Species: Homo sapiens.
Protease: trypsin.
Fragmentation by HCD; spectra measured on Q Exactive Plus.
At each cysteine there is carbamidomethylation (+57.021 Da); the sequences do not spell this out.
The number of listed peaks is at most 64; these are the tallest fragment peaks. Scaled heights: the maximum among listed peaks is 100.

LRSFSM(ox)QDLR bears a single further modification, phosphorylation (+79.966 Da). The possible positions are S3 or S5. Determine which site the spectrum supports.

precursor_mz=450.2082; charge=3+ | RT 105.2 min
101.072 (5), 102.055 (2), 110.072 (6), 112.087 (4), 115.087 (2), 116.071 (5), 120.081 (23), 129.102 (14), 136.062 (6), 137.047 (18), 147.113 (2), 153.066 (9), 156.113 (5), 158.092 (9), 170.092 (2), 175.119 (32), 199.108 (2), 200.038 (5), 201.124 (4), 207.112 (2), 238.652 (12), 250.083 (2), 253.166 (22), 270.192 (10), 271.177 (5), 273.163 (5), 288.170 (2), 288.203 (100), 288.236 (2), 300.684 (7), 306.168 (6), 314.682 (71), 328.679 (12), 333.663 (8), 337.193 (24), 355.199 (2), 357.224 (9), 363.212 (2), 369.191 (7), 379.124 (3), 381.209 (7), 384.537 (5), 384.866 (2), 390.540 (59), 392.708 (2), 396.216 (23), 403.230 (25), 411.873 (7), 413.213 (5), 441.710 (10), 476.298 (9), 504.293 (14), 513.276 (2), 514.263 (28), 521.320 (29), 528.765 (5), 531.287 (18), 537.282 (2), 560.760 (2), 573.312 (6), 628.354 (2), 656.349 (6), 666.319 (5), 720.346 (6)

LRSFS(ph)M(ox)QDLR, with S5 as the site. b3 at 357.224 and b4 at 504.293 can be explained by S5 but not by S3.

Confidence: 98%
Matched peaks: 288.203 [y2]; 175.119 [y1]; 514.263 [y4-NH3]; 403.230 [y3]; 120.081 [F immonium]; 253.166 [b2-NH3]; 531.287 [y4]; 504.293 [b4]; 270.192 [b2]; 476.298 [a4]; 357.224 [b3]; 158.092 [y1-NH3]; 573.312 [b5-H3PO4]; 720.346 [b6-H3PO4]; 101.072 [Q immonium]; 271.177 [y2-NH3]; 112.087 [R-NH3 immonium]; 513.276 [y4-H2O]